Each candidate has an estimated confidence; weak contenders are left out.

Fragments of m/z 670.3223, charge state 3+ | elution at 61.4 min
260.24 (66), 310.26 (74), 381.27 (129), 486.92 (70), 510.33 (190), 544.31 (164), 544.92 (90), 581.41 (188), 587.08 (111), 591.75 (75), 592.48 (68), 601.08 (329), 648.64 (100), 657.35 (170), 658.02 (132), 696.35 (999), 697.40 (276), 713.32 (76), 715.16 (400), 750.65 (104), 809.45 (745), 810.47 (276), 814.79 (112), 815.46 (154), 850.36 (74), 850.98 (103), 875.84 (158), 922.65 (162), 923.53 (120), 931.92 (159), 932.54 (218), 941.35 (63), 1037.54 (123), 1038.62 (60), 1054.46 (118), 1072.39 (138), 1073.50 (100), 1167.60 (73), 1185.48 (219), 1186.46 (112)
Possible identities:
1. MKPADASAAEDLLDAEAYK | 99%
PTMs: none
Monoisotopic mass: 2007.9459 Da
Error: -0.4 ppm
Explained intensity: 74%
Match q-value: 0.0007
From protein: Glycine cleavage system H protein (gcvH, Q8A4S8)
Residues: 103-121
Measured neutral mass: 2007.945 Da
Order not fixed by the main ion series: M1-K2, P3-E10
Identified fragments: b(2) 260.24; y(2) 310.26; y(3) 381.27; b(10) 2+ 486.92; y(4) 510.33; b(11) 2+ 544.31; y(5) 581.41; b(12)-H2O 2+ 591.75; b(12) 2+ 601.08; b(13) 2+ 657.35; y(6) 696.35; y(6) 13C 697.40; b(14) 2+ 715.16; b(15) 2+ 750.65; y(7) 809.45; y(7) 13C 810.47; b(16) 2+ 814.79; b(17) 2+ 850.36; y(17) 2+ 875.84; y(8) 922.65; y(8) 13C 923.53; b(18) 2+ 931.92; y(9) 1037.54; y(9) 13C 1038.62

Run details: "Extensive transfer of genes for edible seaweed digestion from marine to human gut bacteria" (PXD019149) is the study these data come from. Taxonomy: Bacteroides thetaiotaomicron. The sample: strain: 3731. The protease here was trypsin. Fragmentation was carried out by CID, with LTQ Orbitrap Classic as the instrument. Fragments were measured at unit resolution, so match them within 0.5 m/z.